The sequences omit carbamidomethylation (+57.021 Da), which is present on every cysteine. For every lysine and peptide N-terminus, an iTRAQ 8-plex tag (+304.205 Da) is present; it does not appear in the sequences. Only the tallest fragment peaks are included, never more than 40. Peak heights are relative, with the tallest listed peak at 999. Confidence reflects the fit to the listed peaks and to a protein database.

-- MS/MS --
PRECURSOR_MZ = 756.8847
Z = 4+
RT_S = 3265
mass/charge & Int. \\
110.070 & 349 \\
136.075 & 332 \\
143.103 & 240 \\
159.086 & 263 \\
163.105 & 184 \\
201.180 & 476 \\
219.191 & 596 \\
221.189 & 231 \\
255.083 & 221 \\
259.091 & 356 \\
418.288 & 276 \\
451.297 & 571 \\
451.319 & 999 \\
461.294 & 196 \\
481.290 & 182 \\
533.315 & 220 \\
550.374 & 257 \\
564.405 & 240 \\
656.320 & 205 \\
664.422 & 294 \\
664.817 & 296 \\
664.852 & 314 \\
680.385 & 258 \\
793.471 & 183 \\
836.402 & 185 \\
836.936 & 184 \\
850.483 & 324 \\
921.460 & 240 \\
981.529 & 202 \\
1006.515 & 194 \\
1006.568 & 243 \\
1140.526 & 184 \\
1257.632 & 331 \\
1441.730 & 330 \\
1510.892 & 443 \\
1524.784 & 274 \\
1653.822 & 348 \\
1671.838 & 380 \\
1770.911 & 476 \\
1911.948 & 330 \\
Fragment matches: {"451.319": "y1 +K", "550.374": "y2 +V", "664.422": "y3 +N", "793.471": "y4 +E", "850.483": "y5 +G", "981.529": "y6 +M", "418.288": "b1 +I", "533.315": "b2 +N[+0.9840]", "1006.515": "b7", "1257.632": "b9 +HN", "664.852": "b10(2+) +A", "1441.730": "b11 +I", "1671.838": "b13 +TE", "1770.911": "b14 +V", "921.460": "b15(2+) +A", "656.320": "b10-17(2+)", "1524.784": "b12-18", "1653.822": "b13-18", "110.070": "immonium H"}
Candidate: IN[+0.9840]GETSVHNAITEVAAMMGENVK (0.95)
PTMs: deamidation on N2
Calculated monoisotopic mass: 3023.5517 Da
Matched intensity: 50%
Organism: Arachis hypogaea
Residues whose order the peaks leave open: G3-V7, H8-N9, T12-E13, A16-M17

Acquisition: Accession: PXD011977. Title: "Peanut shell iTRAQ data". The biological material was derived from Arachis hypogaea. Sample details: run type: fraction series; material: shell; extract: high-pH reversed-phase peptide fraction; itraq channels: mixed treatment conditions. Protease for the digest: trypsin. The spectra were recorded on TripleTOF 5600.